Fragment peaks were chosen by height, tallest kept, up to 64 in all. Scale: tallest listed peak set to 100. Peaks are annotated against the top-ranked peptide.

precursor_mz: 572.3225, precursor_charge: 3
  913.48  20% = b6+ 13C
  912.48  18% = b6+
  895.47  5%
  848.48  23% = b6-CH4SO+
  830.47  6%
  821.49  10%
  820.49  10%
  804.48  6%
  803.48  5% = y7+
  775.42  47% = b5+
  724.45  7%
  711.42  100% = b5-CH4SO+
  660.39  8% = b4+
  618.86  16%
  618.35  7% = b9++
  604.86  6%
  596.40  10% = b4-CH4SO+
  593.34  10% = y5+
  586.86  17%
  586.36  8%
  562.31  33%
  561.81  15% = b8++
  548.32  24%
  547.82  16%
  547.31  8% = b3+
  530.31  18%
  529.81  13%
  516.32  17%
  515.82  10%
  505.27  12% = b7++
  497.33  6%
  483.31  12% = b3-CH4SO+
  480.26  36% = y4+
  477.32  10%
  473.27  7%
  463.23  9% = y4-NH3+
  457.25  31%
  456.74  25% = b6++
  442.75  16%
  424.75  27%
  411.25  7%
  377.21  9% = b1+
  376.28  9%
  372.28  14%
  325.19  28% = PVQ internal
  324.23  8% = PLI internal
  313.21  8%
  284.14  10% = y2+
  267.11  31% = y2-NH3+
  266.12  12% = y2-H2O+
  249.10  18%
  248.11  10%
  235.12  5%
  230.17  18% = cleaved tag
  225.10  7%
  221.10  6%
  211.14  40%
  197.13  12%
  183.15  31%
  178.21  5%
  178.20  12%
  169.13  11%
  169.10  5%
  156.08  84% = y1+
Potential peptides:
* [+229.1629]-M[+15.9949]IGLDHPLIPVQH: 0.99
Modifications: a TMT 6/10/11-plex tag on the N-terminus and oxidation on M1
Calculated mass: 1713.9439 Da
Precursor mass error: +1.0 ppm
Intensity explained: 52%
Protein: Dimethylglycine dehydrogenase, mitochondrial (Dmgdh, Q9DBT9)
Protein positions: 251-263
Neutral mass: 1713.946 Da
Termini: one end was not made by the enzyme

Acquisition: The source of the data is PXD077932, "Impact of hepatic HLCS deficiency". Species: Mus musculus. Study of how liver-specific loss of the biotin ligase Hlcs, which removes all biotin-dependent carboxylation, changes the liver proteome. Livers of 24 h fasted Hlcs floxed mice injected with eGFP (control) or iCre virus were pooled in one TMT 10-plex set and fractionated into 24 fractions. Conditions of this sample: run type: fraction series; material: liver; genotype: Hlcs floxed; time: 24 h fasted; tmt mix: eGFP-injected control and iCre-injected Hlcs liver knockout; fraction: 5. The sample was digested using trypsin. The measurements used Orbitrap Fusion Lumos as the mass spectrometer and HCD for fragmentation.